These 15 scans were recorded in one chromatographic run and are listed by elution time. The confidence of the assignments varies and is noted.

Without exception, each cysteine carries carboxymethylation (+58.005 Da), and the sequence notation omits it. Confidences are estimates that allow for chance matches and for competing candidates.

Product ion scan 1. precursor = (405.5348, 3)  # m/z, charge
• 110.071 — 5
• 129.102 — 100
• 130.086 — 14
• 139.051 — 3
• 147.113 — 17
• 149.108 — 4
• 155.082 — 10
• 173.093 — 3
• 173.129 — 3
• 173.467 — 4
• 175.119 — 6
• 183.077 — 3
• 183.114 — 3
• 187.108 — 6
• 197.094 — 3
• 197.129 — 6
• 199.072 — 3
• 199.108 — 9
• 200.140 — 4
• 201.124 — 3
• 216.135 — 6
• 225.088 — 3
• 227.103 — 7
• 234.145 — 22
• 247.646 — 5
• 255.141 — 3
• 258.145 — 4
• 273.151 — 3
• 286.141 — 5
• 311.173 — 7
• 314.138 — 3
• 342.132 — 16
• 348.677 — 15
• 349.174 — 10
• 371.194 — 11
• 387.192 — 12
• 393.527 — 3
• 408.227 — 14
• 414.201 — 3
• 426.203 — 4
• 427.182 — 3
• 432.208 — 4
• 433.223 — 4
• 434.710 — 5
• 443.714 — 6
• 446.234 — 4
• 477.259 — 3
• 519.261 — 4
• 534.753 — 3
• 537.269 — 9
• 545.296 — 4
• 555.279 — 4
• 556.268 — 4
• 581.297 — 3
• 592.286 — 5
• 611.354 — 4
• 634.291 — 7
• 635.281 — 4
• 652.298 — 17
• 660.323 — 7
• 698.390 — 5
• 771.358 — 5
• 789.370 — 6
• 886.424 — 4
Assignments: y1-18 at 129.102, y1 at 147.113, y1-17 at 130.086, b4 at 371.194, b8 at 771.358, y5-18 at 555.279, y2-18 at 258.145, y5-17 at 556.268
Hits:
1) SPSVSSPEPAEK | 0.90
Mass error: -0.1 ppm | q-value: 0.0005 | Source protein: Serine/arginine repetitive matrix protein 2 (SRRM2, Q9UQ35) | Organism: Homo sapiens | Residues whose order the peaks leave open: S1-V4, S5-E8, P9-E11

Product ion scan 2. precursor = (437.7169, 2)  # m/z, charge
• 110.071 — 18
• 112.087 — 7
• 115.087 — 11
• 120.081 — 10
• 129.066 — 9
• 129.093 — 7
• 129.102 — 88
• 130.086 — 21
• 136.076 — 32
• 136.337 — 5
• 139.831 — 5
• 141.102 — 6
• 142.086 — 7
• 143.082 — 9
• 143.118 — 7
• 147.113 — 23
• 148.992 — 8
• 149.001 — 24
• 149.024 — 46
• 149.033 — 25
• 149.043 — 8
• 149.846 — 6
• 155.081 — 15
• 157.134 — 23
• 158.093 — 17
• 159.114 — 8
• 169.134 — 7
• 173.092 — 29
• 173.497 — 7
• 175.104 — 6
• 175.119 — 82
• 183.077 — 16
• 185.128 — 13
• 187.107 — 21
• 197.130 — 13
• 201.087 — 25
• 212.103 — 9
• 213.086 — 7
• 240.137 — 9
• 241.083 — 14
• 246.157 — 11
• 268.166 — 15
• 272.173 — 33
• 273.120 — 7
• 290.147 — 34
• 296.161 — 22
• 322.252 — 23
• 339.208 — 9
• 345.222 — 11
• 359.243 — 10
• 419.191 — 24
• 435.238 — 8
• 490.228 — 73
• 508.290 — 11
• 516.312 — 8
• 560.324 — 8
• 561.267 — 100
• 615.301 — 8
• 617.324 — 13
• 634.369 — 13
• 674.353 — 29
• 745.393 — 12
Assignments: y5 at 561.267, y1 at 175.119, y4 at 490.228, y2 at 290.147, y6 at 674.353, a2 at 173.092, b2 at 201.087, y3 at 419.191, b3-18 at 296.161, y1-17 at 158.093, b2-18 at 183.077, y7 at 745.393, imm R-17 at 112.087, y2-17 at 273.120
Hits:
1) EALAAEDR | 0.99
Mass error: +0.0 ppm | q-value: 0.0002 | Source protein: Thyroid receptor-interacting protein 11 (TRIP11, Q15643) | Organism: Homo sapiens | Residues whose order the peaks leave open: none

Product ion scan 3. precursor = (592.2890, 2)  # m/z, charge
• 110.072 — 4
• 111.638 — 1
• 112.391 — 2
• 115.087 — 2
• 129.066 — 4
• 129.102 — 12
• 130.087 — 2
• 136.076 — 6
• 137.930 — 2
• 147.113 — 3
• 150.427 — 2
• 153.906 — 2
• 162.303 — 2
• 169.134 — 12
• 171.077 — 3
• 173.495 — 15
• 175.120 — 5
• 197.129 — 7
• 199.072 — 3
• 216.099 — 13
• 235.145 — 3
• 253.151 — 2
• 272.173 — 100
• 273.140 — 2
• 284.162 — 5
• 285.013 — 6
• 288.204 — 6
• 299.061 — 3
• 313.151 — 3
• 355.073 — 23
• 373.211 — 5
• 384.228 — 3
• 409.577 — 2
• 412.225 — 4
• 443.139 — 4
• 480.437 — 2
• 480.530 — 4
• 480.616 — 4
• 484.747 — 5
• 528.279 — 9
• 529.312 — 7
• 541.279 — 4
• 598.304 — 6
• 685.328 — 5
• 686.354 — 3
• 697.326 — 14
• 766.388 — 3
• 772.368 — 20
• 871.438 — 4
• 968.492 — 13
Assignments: y2 at 272.173, y8 at 772.368, y10 at 968.492, b2 at 216.099, int(PV-28) at 169.134, int(PV) at 197.129, y6 at 598.304, y7 at 685.328, y10^2+ at 484.747, int(PVS) at 284.162, y1 at 175.120, y5 at 541.279, b4 at 412.225, y9 at 871.438, b2-17 at 199.072, a4 at 384.228, b3 at 313.151
Hits:
1) TNPVSSGPGDPR | 0.99
Mass error: +0.4 ppm | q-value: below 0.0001 | Source protein: G protein-regulated inducer of neurite outgrowth 1 (GPRIN1, Q7Z2K8) | Organism: Homo sapiens | Residues whose order the peaks leave open: T1-N2, P8-D10

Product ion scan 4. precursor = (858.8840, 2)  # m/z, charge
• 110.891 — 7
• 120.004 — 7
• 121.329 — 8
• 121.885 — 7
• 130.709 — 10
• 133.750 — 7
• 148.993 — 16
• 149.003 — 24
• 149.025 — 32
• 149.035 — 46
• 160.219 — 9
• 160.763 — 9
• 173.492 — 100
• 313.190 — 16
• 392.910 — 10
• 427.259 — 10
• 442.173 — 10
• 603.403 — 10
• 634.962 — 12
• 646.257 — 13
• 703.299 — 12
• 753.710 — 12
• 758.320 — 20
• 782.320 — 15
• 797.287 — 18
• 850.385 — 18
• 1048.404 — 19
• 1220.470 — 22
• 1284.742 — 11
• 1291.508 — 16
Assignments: y11 at 1220.470, y14-17^2+ at 758.320, parent-17^2+ at 850.385, b3 at 313.190, y12 at 1291.508, y7 at 782.320, y12^2+ at 646.257
Hits:
1) LAQLAGDHECGSSSQR | 0.90
Mass error: +0.1 ppm | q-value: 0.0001 | Source protein: Inner nuclear membrane protein Man1 (LEMD3, Q9Y2U8) | Organism: Homo sapiens | Residues whose order the peaks leave open: L1-Q3, G6-E9, C10-R16

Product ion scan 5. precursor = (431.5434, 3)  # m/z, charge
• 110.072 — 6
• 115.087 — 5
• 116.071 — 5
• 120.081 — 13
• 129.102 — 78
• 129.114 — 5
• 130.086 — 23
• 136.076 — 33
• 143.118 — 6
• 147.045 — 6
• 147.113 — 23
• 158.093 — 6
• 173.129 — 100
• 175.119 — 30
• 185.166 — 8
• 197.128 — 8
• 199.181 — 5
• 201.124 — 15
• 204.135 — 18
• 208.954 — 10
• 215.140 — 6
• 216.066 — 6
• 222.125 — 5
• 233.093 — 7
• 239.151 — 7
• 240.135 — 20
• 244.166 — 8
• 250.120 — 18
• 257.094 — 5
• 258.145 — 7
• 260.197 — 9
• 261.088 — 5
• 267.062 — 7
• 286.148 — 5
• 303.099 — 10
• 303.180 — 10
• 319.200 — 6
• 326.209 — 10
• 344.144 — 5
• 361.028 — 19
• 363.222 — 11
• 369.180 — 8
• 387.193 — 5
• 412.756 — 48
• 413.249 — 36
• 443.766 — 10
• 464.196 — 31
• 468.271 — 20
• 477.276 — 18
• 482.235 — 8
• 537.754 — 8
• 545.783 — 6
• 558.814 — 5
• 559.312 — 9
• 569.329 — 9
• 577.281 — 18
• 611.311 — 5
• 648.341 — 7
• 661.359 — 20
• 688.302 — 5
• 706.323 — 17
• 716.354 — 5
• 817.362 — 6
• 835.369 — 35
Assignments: a2 at 173.129, y6 at 835.369, y3 at 464.196, y1 at 175.119, y4 at 577.281, y5 at 706.323, b2 at 201.124, y2 at 303.180, int(EKE-18) at 369.180, y7^2+ at 482.235, y8-18^2+ at 537.754, y1-17 at 158.093, y6-18 at 817.362, imm R at 129.114, int(EKE) at 387.193, b6 at 716.354
Hits:
1) SLEKEELCQR | 0.99
Mass error: +0.4 ppm | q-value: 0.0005 | Source protein: Intersectin-2 (ITSN2, Q9NZM3) | Organism: Homo sapiens | Residues whose order the peaks leave open: S1-L2

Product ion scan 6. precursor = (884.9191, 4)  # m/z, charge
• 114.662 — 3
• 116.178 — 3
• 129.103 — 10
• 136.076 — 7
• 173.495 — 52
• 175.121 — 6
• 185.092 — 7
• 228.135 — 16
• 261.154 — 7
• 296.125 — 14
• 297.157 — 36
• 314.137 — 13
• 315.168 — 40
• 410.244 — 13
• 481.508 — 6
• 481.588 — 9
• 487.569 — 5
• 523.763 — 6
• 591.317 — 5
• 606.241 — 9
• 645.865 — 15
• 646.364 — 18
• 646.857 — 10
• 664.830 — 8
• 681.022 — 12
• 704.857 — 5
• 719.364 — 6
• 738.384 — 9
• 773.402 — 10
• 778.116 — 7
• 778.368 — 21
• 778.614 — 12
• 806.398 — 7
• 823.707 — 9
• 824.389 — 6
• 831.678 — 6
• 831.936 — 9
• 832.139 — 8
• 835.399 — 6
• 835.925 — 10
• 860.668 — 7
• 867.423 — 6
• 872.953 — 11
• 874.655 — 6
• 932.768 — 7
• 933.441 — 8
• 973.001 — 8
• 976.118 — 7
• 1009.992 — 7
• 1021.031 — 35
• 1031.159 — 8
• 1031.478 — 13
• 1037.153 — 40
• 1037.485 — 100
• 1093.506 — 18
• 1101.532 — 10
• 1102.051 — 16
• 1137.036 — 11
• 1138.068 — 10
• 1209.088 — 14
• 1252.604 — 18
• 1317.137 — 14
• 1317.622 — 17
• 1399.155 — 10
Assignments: y28^3+ iso1 at 1037.485, y28^3+ at 1037.153, b3 at 315.168, b3-18 at 297.157, y18^2+ at 1021.031, y23^2+ at 1252.604, b13-18 at 1317.622, b2 at 228.135, y22^2+ at 1209.088, int(PSE-18) at 296.125, y24^2+ at 1317.137, int(PSE) at 314.137, b4-18 at 410.244, y18^3+ at 681.022, y15^2+ at 872.953, y20^2+ at 1137.036, y19^2+ at 1101.532, y1-18 at 129.103, int(PSEYE) at 606.241, imm Y at 136.076, y22^3+ at 806.398, y2 at 261.154, y25^3+ at 932.768, y23^3+ at 835.399
Hits:
1) LNSLPSEYESGSACPAQTVHYRPINLSSSENK | 0.90
Mass error: -1.5 ppm | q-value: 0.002 | Source protein: Pleckstrin homology domain-containing family A member 5 (PLEKHA5, Q9HAU0) | Organism: Homo sapiens | Residues whose order the peaks leave open: L1-N2, P5-E7, G11-S12, P15-Q17, T18-E30, N31-K32

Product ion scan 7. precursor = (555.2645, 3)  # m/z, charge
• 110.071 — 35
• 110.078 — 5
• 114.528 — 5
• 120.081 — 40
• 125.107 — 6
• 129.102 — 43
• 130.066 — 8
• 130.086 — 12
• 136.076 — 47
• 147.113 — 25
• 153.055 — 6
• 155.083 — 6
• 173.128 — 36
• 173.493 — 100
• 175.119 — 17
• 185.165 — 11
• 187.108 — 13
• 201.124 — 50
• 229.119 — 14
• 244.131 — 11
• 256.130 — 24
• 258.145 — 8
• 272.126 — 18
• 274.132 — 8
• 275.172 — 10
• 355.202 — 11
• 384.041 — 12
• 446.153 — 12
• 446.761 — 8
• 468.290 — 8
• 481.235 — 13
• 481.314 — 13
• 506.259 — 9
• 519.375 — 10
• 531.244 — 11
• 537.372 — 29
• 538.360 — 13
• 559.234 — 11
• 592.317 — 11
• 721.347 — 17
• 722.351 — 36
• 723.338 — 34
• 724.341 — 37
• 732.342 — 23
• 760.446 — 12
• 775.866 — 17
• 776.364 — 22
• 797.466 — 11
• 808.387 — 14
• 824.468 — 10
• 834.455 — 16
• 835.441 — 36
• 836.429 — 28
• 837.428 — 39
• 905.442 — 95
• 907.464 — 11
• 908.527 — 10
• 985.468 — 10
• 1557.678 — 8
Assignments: y8 at 905.442, b2 at 201.124, imm Y at 136.076, y1-18 at 129.102, imm F at 120.081, a2 at 173.128, imm H at 110.071, y12-18^2+ at 723.338, y1 at 147.113, y12^2+ at 732.342, y13^2+ iso1 at 776.364, y13^2+ at 775.866, y7 at 808.387, y1-17 at 130.086, int(CFH) at 446.153, int(LCFH) at 559.234, y2 at 275.172, y2-17 at 258.145
Hits:
1) LSLCFHPPGYSEQK | 0.90
Mass error: +0.3 ppm | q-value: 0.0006 | Source protein: Guanine nucleotide-binding protein-like 1 (GNL1, P36915) | Organism: Homo sapiens | Residues whose order the peaks leave open: L3-H6, P8-E12

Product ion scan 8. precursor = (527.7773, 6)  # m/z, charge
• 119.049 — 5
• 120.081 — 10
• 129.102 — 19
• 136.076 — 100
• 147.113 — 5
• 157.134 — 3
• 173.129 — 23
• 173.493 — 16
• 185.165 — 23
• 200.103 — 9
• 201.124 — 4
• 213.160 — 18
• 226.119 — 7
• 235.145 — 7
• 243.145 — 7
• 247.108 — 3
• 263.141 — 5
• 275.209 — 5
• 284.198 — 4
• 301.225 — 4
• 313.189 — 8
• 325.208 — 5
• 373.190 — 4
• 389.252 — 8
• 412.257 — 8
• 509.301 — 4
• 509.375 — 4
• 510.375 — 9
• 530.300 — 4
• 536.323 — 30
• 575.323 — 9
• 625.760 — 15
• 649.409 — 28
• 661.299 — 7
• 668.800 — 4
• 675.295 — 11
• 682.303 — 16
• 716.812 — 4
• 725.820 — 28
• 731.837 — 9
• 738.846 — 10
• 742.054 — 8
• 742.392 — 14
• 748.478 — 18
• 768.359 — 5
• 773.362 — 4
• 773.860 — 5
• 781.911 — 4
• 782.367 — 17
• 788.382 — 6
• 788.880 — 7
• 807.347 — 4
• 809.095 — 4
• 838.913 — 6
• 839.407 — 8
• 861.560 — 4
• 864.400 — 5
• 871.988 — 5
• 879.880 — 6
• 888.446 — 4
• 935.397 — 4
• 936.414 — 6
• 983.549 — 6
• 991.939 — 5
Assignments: imm Y at 136.076, y4 at 536.323, y5 at 649.409, int(TV-28) at 173.129, a2 at 185.165, y1-18 at 129.102, b2 at 213.160, y6 at 748.478, y18^3+ iso1 at 742.392, imm F at 120.081, b5 at 575.323, int(AQ) at 200.103, y18^3+ at 742.054, b4 at 412.257, y3 at 389.252, int(LAQ) at 313.189, int(NK) at 243.145, y2 at 275.209, y1 at 147.113, y5^2+ at 325.208, int(TV) at 201.124, y7 at 861.560, b3 at 284.198
Hits:
1) VLAQYYTVTDEHHRSEEELLVIFNKK | 0.90
Mass error: +0.3 ppm | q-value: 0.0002 | Source protein: Cell growth-regulating nucleolar protein (LYAR, Q9NX58) | Organism: Homo sapiens | Residues whose order the peaks leave open: V1-L2, Y6-V8, T9-L19

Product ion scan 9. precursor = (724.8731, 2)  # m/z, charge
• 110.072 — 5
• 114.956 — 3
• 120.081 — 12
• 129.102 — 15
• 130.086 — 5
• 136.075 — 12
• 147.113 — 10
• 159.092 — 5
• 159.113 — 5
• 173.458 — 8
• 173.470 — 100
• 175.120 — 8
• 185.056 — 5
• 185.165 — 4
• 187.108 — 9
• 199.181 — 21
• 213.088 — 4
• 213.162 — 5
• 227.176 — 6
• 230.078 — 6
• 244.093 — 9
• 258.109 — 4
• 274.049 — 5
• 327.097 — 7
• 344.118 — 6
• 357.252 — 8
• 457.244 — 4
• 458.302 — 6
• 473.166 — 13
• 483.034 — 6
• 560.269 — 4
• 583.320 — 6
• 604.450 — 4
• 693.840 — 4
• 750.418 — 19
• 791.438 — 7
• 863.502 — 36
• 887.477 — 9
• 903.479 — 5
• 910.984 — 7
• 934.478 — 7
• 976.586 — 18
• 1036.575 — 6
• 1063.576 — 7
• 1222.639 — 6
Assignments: y7 at 863.502, y6 at 750.418, y8 at 976.586, y1-18 at 129.102, b4 at 473.166, imm F at 120.081, y1 at 147.113, b3-17 at 327.097, b3 at 344.118, b2 at 230.078, y1-17 at 130.086, int(LSQQ) at 457.244
Hits:
1) DNNEILSQQLFK | 0.99
Mass error: +0.6 ppm | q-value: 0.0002 | Source protein: Ankyrin repeat domain-containing protein 26 (ANKRD26, Q9UPS8) | Organism: Homo sapiens | Residues whose order the peaks leave open: D1-N2, S7-F11

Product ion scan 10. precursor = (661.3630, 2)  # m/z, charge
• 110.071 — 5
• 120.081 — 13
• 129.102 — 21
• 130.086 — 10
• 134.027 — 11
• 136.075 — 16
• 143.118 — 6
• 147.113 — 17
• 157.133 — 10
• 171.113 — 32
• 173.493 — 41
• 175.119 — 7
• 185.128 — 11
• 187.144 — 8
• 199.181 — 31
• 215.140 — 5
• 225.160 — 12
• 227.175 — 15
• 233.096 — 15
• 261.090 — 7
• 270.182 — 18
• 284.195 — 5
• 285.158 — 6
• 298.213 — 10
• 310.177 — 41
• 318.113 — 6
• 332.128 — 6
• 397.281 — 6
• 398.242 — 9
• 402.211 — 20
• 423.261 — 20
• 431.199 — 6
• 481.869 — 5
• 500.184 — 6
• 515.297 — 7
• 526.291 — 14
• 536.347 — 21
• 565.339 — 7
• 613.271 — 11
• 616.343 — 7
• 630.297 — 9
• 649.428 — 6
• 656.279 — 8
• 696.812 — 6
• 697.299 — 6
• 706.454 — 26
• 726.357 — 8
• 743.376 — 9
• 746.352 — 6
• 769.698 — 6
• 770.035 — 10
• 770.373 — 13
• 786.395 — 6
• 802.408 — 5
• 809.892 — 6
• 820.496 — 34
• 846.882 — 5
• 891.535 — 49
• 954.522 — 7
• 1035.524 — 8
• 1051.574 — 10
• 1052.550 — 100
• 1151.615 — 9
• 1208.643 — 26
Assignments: y9 at 1052.550, y8 at 891.535, y2 at 310.177, y7 at 820.496, b2 at 171.113, int(LL-28) at 199.181, y6 at 706.454, y11 at 1208.643, y1-18 at 129.102, y4 at 536.347, y3 at 423.261, b3 at 270.182, y1 at 147.113, imm Y at 136.075, int(VC-28) at 233.096, int(LL) at 227.175, y1-17 at 130.086, int(NGLL) at 398.242, y10 at 1151.615, y9-17 at 1035.524, b7-17 at 656.279, int(VC) at 261.090, int(GVC) at 318.113, b4 at 431.199, int(GLLI) at 397.281, int(VCA) at 332.128, y5 at 649.428, int(NGL) at 285.158, a2 at 143.118, b8 at 786.395
Hits:
1) LGVCANGLLIYK | 0.99
Mass error: +0.2 ppm | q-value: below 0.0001 | Source protein: Band 4.1-like protein 2 (EPB41L2, O43491) | Organism: Homo sapiens | Residues whose order the peaks leave open: none

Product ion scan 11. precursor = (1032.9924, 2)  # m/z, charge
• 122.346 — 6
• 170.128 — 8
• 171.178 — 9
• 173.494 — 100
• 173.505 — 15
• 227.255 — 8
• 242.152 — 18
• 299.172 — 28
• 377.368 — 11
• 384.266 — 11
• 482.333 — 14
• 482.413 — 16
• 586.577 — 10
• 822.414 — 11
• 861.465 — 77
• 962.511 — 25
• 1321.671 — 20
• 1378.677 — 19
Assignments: y8 at 861.465, b3 at 299.172, y9 at 962.511, y12 at 1321.671, y13 at 1378.677, b2 at 242.152
Hits:
1) LQGINCGPDFTPSFANLGR | 0.90
Mass error: -1.6 ppm | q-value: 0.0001 | Source protein: Eukaryotic translation initiation factor 4 gamma 1 (EIF4G1, Q04637) | Organism: Homo sapiens | Residues whose order the peaks leave open: L1-Q2, I4-C6, P8-F10, P12-R19

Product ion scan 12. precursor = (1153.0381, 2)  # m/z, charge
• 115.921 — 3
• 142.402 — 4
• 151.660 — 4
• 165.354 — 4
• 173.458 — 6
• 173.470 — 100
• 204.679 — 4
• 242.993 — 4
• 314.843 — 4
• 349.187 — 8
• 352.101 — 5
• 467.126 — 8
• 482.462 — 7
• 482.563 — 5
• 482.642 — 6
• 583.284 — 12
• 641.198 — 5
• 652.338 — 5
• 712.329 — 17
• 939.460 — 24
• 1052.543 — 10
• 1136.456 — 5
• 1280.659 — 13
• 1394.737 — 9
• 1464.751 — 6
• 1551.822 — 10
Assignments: y8 at 939.460, y6 at 712.329, y11 at 1280.659, y5 at 583.284, y9 at 1052.543, y14 at 1551.822, int(M(+15.99)GM(+15.99)D) at 467.126, y3 at 349.187, y13 at 1464.751, int(M(+15.99)GM(+15.99)) at 352.101, b6 at 641.198
Hits:
1) SSM(+15.99)GM(+15.99)DISAIDLINIESFSSR | 0.90
Mass error: +0.1 ppm | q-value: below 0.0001 | Source protein: Nucleolar protein 56 (NOP56, O00567) | Organism: Homo sapiens | Residues whose order the peaks leave open: S1-D6, A9-I10, D11-L12, N14-I15, S17-F18, S19-R21

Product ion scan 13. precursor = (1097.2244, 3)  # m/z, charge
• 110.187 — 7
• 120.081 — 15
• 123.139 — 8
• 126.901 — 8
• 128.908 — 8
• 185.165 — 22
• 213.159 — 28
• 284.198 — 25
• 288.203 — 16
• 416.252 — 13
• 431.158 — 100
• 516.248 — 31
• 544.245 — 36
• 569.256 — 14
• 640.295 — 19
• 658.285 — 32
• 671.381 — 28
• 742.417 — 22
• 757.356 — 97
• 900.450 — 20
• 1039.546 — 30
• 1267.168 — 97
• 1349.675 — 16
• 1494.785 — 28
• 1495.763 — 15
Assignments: b4 at 431.158, b7 at 757.356, y26^2+ at 1267.168, b5 at 544.245, b6 at 658.285, a5 at 516.248, y15 at 1494.785, y7 at 671.381, y8 at 742.417, int(PDVDVN) at 640.295, imm F at 120.081, int(PGGEID) at 569.256
Hits:
1) (-17.03)-QGFDLNVPGGEIDASLKAPDVDVNIAGPDAALK | 0.60
2) anything else | 0.40

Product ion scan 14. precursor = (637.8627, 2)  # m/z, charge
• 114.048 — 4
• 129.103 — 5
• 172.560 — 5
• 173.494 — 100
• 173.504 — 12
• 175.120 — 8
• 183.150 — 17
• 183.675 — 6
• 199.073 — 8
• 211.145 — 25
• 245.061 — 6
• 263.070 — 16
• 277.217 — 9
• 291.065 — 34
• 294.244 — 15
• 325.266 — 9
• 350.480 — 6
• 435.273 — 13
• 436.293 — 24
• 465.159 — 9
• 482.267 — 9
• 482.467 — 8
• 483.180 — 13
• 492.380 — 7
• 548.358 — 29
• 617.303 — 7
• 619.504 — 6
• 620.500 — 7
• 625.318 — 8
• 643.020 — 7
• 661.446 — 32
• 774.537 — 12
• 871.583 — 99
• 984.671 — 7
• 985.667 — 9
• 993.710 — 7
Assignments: y7 at 871.583, b2 at 291.065, y5 at 661.446, y4 at 548.358, int(LP) at 211.145, y7^2+ at 436.293, int(LP-28) at 183.150, a2 at 263.070, y3 at 435.273, y8 iso1 at 985.667, y1 at 175.120, y8 at 984.671
Hits:
1) ECLPLIIFLR | 0.99
Mass error: +0.3 ppm | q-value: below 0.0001 | Source protein: Small ribosomal subunit protein eS4, X isoform (RPS4X, P62701) | Organism: Homo sapiens | Residues whose order the peaks leave open: E1-C2, P4-L5, F8-L9

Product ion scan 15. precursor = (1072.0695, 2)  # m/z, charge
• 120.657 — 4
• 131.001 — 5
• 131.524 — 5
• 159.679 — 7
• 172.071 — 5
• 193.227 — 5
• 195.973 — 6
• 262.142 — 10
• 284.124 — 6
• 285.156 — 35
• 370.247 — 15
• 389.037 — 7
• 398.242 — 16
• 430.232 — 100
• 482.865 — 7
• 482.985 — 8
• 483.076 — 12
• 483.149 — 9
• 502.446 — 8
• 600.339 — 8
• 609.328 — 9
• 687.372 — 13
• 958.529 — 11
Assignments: y4 at 430.232, b3 at 285.156, b4 at 398.242, a4 at 370.247, y7 at 687.372, y10 at 958.529, y2 at 262.142, b6-17 at 609.328, y6 at 600.339, int(PAD) at 284.124, int(GN) at 172.071
Hits:
1) IGNILDLCTALSALSGIPADK | 0.90
Mass error: +0.1 ppm | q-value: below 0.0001 | Source protein: Ubiquitin carboxyl-terminal hydrolase 15 (USP15, Q9Y4E8) | Organism: Homo sapiens | Residues whose order the peaks leave open: I1-N3, L5-L11, S12-L14, G16-I17, P18-A19, D20-K21

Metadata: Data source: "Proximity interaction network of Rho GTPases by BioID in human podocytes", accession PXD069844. Biological source: Homo sapiens. Sample details: material: immortalized podocytes, streptavidin pulldown; treatment: BioID bait Cdc42; genotype: wild type. Enzyme used for proteolysis: trypsin. Instrument used: Orbitrap Fusion.